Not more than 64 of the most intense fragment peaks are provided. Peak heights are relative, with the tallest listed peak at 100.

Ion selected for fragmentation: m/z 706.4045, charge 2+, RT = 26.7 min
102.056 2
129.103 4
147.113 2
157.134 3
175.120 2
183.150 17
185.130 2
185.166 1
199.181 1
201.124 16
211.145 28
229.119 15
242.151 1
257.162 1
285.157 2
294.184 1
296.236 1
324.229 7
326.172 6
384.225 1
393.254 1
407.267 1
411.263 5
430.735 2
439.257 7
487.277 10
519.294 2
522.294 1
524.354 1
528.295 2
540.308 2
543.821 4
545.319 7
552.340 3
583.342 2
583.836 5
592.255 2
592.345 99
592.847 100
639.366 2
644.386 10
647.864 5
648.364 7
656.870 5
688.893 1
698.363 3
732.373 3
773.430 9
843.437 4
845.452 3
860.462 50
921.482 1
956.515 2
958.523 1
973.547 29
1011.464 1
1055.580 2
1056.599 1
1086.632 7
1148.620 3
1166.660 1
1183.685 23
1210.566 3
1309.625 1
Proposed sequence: VEPLISEVNQRK
P(correct): 99%
Precursor mass error: +8.0 ppm; From protein: Heterodisulfide reductase subunit A (SAMN02745219_00975, A0A1M6DMM5); Residues: 590-601; Neutral mass: 1410.794 Da; Termini: one end was not made by the enzyme
Identified fragments: Imm-E (102.056), y1-H2O (129.103), y1 (147.113), internal PL-CO (183.150), a2 (201.124), internal PL (211.145), b2 (229.119), internal PLI (324.229), b3 (326.172), a4 (411.263), y7²⁺ (430.735), b4 (439.257), y8²⁺ (487.277), y4-NH3 (528.295), internal PLISE (540.308), y9²⁺ (543.821), y4 (545.319), b5 (552.340), y10-H2O²⁺ (583.342), y10-NH3²⁺ (583.836), y10²⁺ (592.345), y10²⁺ isotope (592.847), y5 (644.386), y11-H2O²⁺ (647.864), y11-H2O²⁺ isotope (648.364), y11²⁺ (656.870), y6 (773.430), y7-NH3 (843.437), y7 (860.462), y8-NH3 (956.515), y8 (973.547), y9 (1086.632), y10-NH3 (1166.660), y10 (1183.685)

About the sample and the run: Organism of origin: Desulfofundulus sp. TPOSR. Sample conditions: strain: TPOSR (DSM 110707); genome: GCF_011393055.1; material: cells; treatment: lactate (20 mM) as electron donor; time: mid-exponential phase. The digestion used trypsin. For these measurements the instrument was Orbitrap Exploris 480 and fragmentation was done by HCD.